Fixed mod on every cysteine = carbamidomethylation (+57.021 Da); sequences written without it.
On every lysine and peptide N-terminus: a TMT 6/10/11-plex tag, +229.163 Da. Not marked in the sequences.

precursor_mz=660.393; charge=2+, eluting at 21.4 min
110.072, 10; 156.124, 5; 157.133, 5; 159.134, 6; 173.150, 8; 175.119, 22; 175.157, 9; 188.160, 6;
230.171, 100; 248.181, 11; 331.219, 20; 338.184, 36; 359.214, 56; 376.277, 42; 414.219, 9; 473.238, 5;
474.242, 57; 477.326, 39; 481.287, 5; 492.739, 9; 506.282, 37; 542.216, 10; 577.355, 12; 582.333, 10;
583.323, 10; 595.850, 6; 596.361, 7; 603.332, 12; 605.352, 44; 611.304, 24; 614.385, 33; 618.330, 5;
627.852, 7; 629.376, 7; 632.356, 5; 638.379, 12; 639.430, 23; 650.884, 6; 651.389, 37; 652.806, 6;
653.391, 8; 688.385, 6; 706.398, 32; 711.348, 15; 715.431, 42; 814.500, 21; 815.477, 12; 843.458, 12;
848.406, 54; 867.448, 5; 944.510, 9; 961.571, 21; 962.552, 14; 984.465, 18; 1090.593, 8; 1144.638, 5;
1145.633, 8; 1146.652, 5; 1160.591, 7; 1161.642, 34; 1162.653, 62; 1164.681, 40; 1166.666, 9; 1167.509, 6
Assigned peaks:
* 110.072 = immonium H
* 230.171 = cleaved tag
* 331.219 = a1
* 338.184 = int VTH
* 359.214 = b1
* 376.277 = y1
* 477.326 = y2
* 481.287 = y6++
* 506.282 = b2
* 577.355 = a3
* 605.352 = b3
* 614.385 = y3
* 651.389 = precursor-H2O++
* 688.385 = b4-H2O
* 706.398 = b4
* 715.431 = y4
* 814.500 = y5
* 843.458 = b5
* 944.510 = b6
* 961.571 = y6
Peptide: EFVTHTK
Conf.: confident
Theoretical neutral mass: 1318.7651 Da
Intensity explained: 50%
Bond coverage: 6 of 6
Protein match: Cytosol aminopeptidase (Lap3, Q9CPY7)
Protein's organism: Mus musculus
Measured neutral mass: 1318.771 Da
Order taken from the database: none

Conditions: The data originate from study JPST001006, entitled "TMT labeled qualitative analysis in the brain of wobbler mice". Origin (species): Mus musculus. Conditions of this sample: material: brain; tmt mix: wobbler and wild type; fraction: 12. The sample was digested using trypsin. Measurements were performed with Q Exactive as the instrument.